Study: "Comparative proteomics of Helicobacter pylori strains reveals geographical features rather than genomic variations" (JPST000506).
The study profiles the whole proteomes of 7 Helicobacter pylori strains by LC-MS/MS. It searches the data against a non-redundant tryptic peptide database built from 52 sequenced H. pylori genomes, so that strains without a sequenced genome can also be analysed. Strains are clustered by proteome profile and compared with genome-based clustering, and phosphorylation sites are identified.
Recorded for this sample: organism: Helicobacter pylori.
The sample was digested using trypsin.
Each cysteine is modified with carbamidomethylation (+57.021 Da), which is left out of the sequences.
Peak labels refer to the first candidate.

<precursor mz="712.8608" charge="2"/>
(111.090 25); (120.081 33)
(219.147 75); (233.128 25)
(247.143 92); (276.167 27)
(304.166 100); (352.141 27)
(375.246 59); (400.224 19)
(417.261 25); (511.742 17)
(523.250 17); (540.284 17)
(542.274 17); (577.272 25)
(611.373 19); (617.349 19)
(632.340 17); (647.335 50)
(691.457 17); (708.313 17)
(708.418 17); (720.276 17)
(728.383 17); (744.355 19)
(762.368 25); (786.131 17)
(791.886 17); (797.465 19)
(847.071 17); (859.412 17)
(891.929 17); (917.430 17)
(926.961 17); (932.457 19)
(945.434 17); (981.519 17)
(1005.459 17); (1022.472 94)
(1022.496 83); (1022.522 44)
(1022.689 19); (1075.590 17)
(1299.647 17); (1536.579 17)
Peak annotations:
| m/z | ion |
|---|---|
| 304.166 | b3 |
| 1022.472 | y9 |
| 247.143 | b2 |
| 219.147 | a2 |
| 647.335 | y6 |
| 120.081 | immonium F |
| 276.167 | a3 |
| 762.368 | y7 |
| 744.355 | y7-H2O |
| 1005.459 | y9-NH3 |
| 511.742 | y9++ |
Candidates:
1) VFGVPYDTENGVK	probable, 90%
Modified residues: none | Molecular formula: C65H97N15O21 | Monoisotopic mass: 1423.6983 Da | Explained intensity: 41% | Bonds covered: 5 of 12 | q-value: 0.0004 | Neutral mass: 1423.707 Da | Stretches of unproven order: V1-F2, P5-Y6, T8-K13